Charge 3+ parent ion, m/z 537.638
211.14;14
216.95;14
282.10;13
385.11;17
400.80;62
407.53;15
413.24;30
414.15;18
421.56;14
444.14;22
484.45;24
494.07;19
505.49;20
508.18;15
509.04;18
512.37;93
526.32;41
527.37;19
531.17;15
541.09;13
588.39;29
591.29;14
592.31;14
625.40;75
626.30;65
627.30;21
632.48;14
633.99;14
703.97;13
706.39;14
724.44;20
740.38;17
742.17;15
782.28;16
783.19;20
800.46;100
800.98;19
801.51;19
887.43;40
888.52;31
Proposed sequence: IPVSEVVSPDNTLLK
Probability: 0.90
Modified residues: none
Calculated monoisotopic mass: 1609.8927 Da
Matched intensity: 51%
Backbone bonds with an ion: 6 of 14
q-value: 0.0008
Neutral mass: 1609.892 Da
Fragment annotation: y5 588.39 | y7 800.46 | y7++ 400.80 | y8 887.43 | y8++ 444.14 | y9++ 494.07 | b2 211.14 | b5 526.32 | b6 625.40 | b7 724.44 | b10++ 512.37 | b7-H2O 706.39 | b5 isotope 527.37

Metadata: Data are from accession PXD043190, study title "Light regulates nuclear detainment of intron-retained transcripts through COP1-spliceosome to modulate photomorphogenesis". Biological source: Arabidopsis thaliana. The sample: genotype: DCS5 overexpression (YFP tag); treatment: immunoprecipitation bait DCS5 (YFP tag). Digestion protease: trypsin. Instrument used: Orbitrap Fusion. Fragmentation used: HCD. The fragment scans are low resolution (about ±0.5 m/z).